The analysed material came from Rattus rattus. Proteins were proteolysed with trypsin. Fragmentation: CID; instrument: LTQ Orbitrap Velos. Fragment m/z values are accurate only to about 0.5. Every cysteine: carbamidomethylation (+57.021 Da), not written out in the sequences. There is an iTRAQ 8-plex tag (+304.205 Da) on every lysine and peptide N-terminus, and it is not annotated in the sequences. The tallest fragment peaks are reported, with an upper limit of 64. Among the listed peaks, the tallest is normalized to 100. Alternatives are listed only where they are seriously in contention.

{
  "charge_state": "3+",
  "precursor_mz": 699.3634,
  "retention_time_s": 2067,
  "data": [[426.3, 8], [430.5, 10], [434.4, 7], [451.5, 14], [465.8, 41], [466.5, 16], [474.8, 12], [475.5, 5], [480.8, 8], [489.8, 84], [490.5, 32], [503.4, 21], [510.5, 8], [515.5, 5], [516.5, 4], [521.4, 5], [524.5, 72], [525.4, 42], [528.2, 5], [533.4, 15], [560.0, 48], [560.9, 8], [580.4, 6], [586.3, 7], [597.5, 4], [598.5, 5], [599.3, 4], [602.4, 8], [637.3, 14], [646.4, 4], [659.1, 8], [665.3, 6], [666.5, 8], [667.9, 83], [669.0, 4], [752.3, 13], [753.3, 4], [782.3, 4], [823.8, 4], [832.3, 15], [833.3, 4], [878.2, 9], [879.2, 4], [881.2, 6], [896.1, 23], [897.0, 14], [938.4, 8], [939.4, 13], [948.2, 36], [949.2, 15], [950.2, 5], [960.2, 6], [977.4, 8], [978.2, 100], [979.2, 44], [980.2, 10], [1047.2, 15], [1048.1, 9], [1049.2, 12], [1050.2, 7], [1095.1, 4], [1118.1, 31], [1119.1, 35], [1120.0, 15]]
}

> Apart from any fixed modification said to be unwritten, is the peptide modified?
Modifications to report: none.

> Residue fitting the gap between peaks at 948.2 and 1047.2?
Gap 99.0: valine (V), residue mass 99.1.

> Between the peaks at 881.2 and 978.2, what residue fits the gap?
The two peaks differ by 97.0; this matches proline (P), residue mass 97.1.

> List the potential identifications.
#1 EVCPSAVAPEDGEK, 99%

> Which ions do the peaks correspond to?
474.8 is b(6)^2, 489.8 is y(6)^2, 524.5 is b(7)^2, 533.4 is b(2), 560.0 is b(8)^2, 580.4 is y(2), 637.3 is y(3), 752.3 is y(4), 753.3 is y(4) 13C, 782.3 is y(12)^2, 832.3 is y(13)^2, 881.2 is y(5), 948.2 is b(6), 949.2 is b(6) 13C, 978.2 is y(6), 979.2 is y(6) 13C, 1047.2 is b(7), 1048.1 is b(7) 13C, 1049.2 is y(7), 1050.2 is y(7) 13C

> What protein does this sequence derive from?
Autophagy protein 5 (Atg5, Q3MQ06, Rattus norvegicus), residues 221 to 234.

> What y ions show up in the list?
y2, y3, y4, y5, y6, y7, y12 and y13.